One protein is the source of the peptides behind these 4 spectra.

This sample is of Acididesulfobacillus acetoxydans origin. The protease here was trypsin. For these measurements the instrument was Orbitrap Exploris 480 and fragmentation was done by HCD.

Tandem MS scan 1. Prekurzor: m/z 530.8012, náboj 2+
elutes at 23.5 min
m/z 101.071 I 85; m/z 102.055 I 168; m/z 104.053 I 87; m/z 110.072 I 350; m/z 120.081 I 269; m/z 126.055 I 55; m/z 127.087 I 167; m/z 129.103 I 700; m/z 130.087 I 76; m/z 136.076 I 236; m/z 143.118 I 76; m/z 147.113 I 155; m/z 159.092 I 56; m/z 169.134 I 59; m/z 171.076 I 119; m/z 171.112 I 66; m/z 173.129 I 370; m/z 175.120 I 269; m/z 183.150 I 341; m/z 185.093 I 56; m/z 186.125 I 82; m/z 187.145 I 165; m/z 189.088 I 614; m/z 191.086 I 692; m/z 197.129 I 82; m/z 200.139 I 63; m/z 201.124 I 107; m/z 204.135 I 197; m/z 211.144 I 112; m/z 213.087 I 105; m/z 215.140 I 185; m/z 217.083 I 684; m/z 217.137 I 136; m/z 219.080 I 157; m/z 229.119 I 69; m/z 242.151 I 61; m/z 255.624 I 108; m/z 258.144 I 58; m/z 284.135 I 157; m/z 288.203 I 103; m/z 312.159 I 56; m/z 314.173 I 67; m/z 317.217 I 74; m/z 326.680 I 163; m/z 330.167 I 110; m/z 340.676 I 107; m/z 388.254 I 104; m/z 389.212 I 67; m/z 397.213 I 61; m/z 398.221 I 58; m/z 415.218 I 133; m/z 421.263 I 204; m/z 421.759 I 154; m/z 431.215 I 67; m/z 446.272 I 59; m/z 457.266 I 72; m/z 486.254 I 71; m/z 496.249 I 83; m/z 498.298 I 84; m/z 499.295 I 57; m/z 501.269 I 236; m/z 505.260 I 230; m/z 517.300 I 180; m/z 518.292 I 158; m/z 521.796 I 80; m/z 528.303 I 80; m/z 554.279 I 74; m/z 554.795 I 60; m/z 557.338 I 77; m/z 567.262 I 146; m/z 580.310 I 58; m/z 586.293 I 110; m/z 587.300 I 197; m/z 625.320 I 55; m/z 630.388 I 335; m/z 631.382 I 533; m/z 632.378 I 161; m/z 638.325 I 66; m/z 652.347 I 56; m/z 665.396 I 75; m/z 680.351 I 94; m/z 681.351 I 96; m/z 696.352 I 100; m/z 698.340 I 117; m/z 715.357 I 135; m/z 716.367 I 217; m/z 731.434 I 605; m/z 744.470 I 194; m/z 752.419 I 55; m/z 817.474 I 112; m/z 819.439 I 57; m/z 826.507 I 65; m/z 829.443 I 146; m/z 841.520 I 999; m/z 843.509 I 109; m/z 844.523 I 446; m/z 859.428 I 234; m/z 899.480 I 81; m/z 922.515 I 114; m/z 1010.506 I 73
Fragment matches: 102.055 [imm. E], 129.103 [y1-H2O], 130.087 [y1-NH3], 147.113 [y1], 186.125 [y2-H2O], 189.088 [a2], 204.135 [y2], 217.083 [b2], 242.151 [int AIG], 312.159 [b3-H2O], 314.173 [int LEA], 317.217 [y3], 330.167 [b3], 388.254 [y4], 415.218 [int TLEA], 431.215 [b4], 457.266 [int ELTL], 499.295 [y5-H2O], 517.300 [y5], 521.796 [precursor-H2O++], 630.388 [y6], 731.434 [y7], 826.507 [y8-H2O], 844.523 [y8]
Proposed sequence: SELTLEAIGK
Estimated confidence: 99%
Other candidates: none in contention
Likely also present: RSEHGIITDPIFLHPEQK, 4+, precursor 530.04. Ions: 501.269 [y4], 567.262 [b5], 638.325 [y5], 680.351 [b6]

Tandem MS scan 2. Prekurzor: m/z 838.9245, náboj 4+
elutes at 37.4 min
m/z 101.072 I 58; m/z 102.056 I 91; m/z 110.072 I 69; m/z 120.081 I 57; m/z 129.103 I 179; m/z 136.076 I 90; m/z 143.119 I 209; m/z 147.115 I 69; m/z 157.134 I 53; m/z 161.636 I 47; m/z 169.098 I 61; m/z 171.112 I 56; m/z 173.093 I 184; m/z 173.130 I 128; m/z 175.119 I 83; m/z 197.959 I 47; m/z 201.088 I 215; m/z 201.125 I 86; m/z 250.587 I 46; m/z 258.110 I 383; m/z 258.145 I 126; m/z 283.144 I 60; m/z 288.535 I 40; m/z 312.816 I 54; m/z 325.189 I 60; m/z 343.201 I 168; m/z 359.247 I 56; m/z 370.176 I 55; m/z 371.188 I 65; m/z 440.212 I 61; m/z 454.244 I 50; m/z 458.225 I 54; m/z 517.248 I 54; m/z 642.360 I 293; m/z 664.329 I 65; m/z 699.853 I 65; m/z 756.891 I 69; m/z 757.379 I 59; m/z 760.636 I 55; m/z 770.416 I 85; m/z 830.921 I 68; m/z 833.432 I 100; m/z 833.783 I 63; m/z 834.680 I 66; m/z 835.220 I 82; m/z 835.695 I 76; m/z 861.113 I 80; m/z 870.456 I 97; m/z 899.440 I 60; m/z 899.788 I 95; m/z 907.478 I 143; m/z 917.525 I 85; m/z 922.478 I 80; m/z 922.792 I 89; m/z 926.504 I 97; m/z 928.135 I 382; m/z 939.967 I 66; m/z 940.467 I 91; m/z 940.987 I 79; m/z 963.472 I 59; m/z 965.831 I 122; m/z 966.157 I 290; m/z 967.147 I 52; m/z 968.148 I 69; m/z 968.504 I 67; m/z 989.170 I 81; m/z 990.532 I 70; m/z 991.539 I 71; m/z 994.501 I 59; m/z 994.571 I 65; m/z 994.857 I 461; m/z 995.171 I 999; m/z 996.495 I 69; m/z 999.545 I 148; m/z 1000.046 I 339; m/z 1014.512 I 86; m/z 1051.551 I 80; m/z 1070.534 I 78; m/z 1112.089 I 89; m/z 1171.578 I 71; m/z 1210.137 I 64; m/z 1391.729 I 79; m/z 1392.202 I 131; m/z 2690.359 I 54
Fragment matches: 101.072 [imm. Q], 102.056 [imm. E], 110.072 [imm. H], 136.076 [imm. Y], 173.093 [a2], 175.119 [y1], 201.088 [b2], 258.110 [b3], 258.145 [int GIS], 343.201 [a4], 359.247 [y3], 371.188 [b4], 440.212 [b5-H2O], 454.244 [y8++], 458.225 [b5], 642.360 [y6], 664.329 [y11++], 699.853 [y12++], 770.416 [y7], 834.680 [precursor-NH3++++], 907.478 [y8], 926.504 [y16++], 928.135 [y24+++], 965.831 [y25+++], 966.157 [y25+++ isotope], 990.532 [y17++], 994.857 [y26+++], 1051.551 [y28+++], 1070.534 [y9], 1112.089 [y19++]
Proposed sequence: AEGISISDDELNEKLVQLAEQYHQPADALR
Estimated confidence: 99%
Other candidates: none in contention

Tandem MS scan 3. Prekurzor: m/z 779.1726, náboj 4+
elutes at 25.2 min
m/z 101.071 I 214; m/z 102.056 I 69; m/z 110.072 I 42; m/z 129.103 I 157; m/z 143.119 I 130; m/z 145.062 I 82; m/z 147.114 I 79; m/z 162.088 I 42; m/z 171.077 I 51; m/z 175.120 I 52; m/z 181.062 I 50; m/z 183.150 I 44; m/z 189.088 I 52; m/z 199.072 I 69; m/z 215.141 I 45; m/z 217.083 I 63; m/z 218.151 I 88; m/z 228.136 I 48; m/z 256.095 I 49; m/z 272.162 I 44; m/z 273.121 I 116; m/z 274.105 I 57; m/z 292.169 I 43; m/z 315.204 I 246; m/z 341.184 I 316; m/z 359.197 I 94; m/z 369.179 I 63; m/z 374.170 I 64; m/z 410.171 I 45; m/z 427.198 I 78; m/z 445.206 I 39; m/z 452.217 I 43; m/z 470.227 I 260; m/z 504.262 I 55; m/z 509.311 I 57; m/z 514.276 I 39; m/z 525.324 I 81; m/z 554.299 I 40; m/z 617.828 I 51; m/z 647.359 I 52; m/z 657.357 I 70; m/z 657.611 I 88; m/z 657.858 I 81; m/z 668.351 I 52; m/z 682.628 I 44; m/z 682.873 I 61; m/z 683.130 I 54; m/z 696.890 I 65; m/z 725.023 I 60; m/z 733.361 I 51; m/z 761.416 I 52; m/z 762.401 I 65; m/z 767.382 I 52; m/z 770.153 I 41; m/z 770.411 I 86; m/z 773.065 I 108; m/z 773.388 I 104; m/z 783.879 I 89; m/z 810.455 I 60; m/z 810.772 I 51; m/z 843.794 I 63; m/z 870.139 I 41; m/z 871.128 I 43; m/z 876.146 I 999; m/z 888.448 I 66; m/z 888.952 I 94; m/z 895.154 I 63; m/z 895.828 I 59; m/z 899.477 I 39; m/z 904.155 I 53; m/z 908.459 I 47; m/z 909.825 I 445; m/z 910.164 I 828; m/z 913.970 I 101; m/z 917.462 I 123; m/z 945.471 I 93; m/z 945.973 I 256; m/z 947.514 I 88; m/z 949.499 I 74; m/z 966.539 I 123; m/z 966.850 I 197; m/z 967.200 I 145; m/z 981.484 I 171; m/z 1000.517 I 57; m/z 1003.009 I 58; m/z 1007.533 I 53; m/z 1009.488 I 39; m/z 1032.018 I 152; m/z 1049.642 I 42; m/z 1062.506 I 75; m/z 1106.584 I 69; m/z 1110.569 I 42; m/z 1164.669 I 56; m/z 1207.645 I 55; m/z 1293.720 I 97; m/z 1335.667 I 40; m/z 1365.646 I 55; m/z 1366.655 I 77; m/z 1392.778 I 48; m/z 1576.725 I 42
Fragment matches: 101.071 [imm. Q], 102.056 [a1], 129.103 [y1-H2O], 147.114 [y1], 189.088 [a2], 199.072 [b2-H2O], 217.083 [b2], 218.151 [y2], 256.095 [b3-H2O], 272.162 [int GIT], 274.105 [b3], 359.197 [int SGIT], 369.179 [b4-H2O], 470.227 [b5-H2O], 509.311 [y4], 525.324 [y9++], 647.359 [y11++], 696.890 [y12++], 810.455 [y14++], 810.772 [y21+++], 843.794 [y22+++], 876.146 [y23+++], 909.825 [y24+++], 910.164 [y24+++ isotope], 966.539 [y26+++], 1049.642 [y9], 1164.669 [y10], 1293.720 [y11], 1392.778 [y12]
Proposed sequence: ESGITPVDRPEVDVVQVEDGKELIYKAK
Estimated confidence: 99%
Other candidates: none in contention

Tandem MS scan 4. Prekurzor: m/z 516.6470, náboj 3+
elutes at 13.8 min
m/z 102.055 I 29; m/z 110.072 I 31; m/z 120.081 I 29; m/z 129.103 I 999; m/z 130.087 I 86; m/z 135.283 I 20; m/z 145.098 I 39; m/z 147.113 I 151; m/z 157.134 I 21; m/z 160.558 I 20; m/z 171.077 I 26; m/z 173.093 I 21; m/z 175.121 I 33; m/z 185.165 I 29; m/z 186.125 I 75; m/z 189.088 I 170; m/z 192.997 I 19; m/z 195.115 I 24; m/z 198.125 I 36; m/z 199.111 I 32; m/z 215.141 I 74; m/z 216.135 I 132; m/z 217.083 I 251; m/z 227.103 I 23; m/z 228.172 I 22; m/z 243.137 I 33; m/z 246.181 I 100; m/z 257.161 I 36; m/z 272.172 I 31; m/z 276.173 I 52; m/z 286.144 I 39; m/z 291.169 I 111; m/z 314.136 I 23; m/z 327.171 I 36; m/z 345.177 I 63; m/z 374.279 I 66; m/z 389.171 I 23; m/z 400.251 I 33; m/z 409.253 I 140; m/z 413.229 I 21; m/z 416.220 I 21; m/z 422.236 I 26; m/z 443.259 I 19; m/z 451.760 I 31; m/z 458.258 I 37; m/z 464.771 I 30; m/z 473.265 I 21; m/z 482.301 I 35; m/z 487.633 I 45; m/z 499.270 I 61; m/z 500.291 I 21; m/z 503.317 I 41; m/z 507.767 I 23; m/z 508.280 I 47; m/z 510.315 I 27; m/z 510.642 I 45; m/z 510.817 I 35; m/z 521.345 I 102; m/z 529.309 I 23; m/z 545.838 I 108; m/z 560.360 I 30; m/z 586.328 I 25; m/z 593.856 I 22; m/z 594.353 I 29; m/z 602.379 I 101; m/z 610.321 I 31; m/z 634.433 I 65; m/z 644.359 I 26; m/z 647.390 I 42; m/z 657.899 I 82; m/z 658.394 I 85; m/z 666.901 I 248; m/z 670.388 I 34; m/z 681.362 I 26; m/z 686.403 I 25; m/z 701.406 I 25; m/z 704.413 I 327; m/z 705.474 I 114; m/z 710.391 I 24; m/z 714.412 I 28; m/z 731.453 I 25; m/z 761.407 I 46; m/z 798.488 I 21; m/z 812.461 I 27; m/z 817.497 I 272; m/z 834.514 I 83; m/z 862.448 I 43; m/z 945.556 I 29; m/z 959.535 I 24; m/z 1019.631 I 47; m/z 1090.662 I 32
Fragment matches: 102.055 [imm. E], 120.081 [imm. F], 129.103 [y1-H2O], 130.087 [y1-NH3], 147.113 [y1], 173.093 [b3++], 198.125 [b2-H2O], 199.111 [b2-NH3], 216.135 [b2], 228.172 [y2-H2O], 246.181 [y2], 257.161 [int AGK], 327.171 [b3-H2O], 345.177 [b3], 374.279 [y3], 413.229 [b8-H2O++], 422.236 [b8++], 458.258 [b4], 487.633 [y13+++], 510.315 [y9++], 510.642 [precursor-H2O+++], 521.345 [y4], 529.309 [b5], 545.838 [y10++], 586.328 [b6], 593.856 [y11-NH3++], 594.353 [y11-NH3++ isotope], 602.379 [y11++], 634.433 [y5], 657.899 [y12-H2O++], 658.394 [y12-NH3++], 666.901 [y12++], 701.406 [b13++], 705.474 [y6], 714.412 [b7], 817.497 [y7-NH3], 834.514 [y7], 1019.631 [y9], 1090.662 [y10]
Proposed sequence: SKELAGKEALFKVK
Estimated confidence: 99%
Other candidates: none in contention

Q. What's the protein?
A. Trigger factor (tig, A0A8S0Y1G2).

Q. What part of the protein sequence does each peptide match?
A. ESGITPVDRPEVDVVQVEDGKELIYKAK (82-109), SKELAGKEALFKVK (225-238), SELTLEAIGK (358-367), AEGISISDDELNEKLVQLAEQYHQPADALR (368-397).

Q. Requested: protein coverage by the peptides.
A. They account for 82 of the protein's 427 residues (19%).